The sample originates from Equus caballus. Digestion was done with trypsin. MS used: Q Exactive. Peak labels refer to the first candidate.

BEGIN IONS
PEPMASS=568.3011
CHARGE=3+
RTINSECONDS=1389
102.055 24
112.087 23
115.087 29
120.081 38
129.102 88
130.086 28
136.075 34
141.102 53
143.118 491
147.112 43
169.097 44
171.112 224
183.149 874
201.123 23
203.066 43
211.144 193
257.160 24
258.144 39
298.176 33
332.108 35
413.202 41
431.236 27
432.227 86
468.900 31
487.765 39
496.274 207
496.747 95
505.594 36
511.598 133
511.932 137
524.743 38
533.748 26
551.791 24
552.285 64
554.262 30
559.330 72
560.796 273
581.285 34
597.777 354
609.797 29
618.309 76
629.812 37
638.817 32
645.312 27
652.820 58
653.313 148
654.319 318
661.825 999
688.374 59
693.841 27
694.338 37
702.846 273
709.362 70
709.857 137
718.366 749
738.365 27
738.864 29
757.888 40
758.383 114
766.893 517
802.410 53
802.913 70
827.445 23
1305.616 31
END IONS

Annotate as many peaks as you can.
147.112 is y1+ +K, 559.330 is y5+, 688.374 is y6+ +E, 496.274 is y8++ +FR, 560.796 is y9++ +E, 618.309 is y10++ +D, 661.825 is y11++ +S, 718.366 is y12++ +L, 766.893 is y13++ +P, 511.598 is y13+++, 802.410 is y14++ +A, 171.112 is b2+ +VA, 129.102 is y1-H2O+, 130.086 is y1-NH3+, 257.160 is y2-H2O+, 258.144 is y2-NH3+, 827.445 is y7-NH3+, 487.765 is y8-NH3++, 551.791 is y9-H2O++, 552.285 is y9-NH3++, 609.797 is y10-NH3++, 1305.616 is y11-NH3+, 652.820 is y11-H2O++, 653.313 is y11-NH3++, 709.362 is y12-H2O++, 709.857 is y12-NH3++, 757.888 is y13-H2O++, 758.383 is y13-NH3++, 694.338 is b7-H2O+, 143.118 is a2+, 141.102 is int AP-CO, 169.097 is int AP, 183.149 is int PL-CO, 201.123 is int LS, 203.066 is int SD, 211.144 is int PL, 298.176 is int PLS, 332.108 is int SDE, 413.202 is int PLSD, 102.055 is imm(E), 112.087 is imm(R-NH3), 120.081 is imm(F), 511.932 is y13+++ M+1, 802.913 is y14++ M+1

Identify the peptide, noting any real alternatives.
VAPLSDEFREGARQK
Chance of being right: 99%